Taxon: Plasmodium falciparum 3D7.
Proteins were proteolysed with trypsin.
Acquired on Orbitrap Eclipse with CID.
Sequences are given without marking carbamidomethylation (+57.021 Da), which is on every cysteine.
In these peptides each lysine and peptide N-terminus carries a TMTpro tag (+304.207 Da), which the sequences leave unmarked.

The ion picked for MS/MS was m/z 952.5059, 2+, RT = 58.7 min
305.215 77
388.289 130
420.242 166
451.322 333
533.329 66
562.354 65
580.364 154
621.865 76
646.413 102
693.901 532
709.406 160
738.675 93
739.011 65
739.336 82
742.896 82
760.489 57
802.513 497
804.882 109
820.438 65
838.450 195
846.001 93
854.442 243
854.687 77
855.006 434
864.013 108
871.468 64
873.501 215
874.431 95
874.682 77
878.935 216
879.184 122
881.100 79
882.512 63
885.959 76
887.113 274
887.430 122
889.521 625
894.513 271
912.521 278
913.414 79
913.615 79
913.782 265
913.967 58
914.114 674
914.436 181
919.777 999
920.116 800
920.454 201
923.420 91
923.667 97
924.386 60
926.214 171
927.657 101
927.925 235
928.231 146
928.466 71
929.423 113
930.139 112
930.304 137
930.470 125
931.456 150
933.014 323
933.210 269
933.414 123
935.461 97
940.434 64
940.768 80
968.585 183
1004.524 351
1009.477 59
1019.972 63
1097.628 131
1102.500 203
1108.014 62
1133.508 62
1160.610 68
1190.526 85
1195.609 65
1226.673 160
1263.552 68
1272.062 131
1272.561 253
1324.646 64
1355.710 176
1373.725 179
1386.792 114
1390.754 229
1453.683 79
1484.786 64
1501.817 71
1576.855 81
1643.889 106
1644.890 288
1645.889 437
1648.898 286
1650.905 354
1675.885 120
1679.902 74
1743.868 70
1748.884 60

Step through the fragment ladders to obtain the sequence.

The 2+ precursor ion, m/z 952.5059, has neutral mass 1902.997 Da.

Here is the y series, read from the C-terminus and starting from water plus a proton (19.018):
y1 451.322: +432.304 = K(+304.21)
y2 580.364: +129.042 = E
y3 709.406: +129.042 = E
y4 838.450: +129.044 = E
y 1102.500: +264.050 = an unassigned stretch
y 1484.786: +382.286 = an unassigned stretch
From the final y ion to the whole peptide (MH+): 419.22 = D with the terminal +304.21

Reading from the N-terminal end, the b series starts at a proton (1.007):
b1 420.242: +419.235 = D with the terminal +304.21
b2 533.329: +113.087 = L/I
b3 646.413: +113.084 = L/I
b4 802.513: +156.100 = R
b 1195.609: +393.096 = an unassigned stretch
b 1324.646: +129.037 = E
b 1453.683: +129.037 = E
Between the last b ion and the whole peptide (MH+ - H2O): 432.31 = K(+304.21)

What the steps support is DLLR{264.050}EEEK; they leave the rest open. Any L could be I.

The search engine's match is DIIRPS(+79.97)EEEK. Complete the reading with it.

The gap of 264.050 is PS(+79.97), calculated 264.051.
The peptide's calculated mass is 1902.995 Da.

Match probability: 99%
Peak labels:
| m/z | ion |
|---|---|
| 693.901 | y9-H3PO4++ |
| 802.513 | b4 |
| 1004.524 | y6-H3PO4 |
| 451.322 | y1 |
| 1102.500 | y6 |
| 838.450 | y4 |
| 968.585 | b6-H3PO4 |
| 1355.710 | b9-H3PO4 |
| 420.242 | b1 |
| 1226.673 | b8-H3PO4 |
| 709.406 | y3 |
| 580.364 | y2 |
| 1097.628 | b7-H3PO4 |
| 1386.792 | y9-H3PO4 |
| 646.413 | b3 |
| 742.896 | y9++ |
| 1453.683 | b9 |
| 305.215 | intact tag |
| 533.329 | b2 |
| 562.354 | y2-H2O |
| 1195.609 | b7 |
| 820.438 | y4-H2O |
| 1324.646 | b8 |
| 1484.786 | y9 |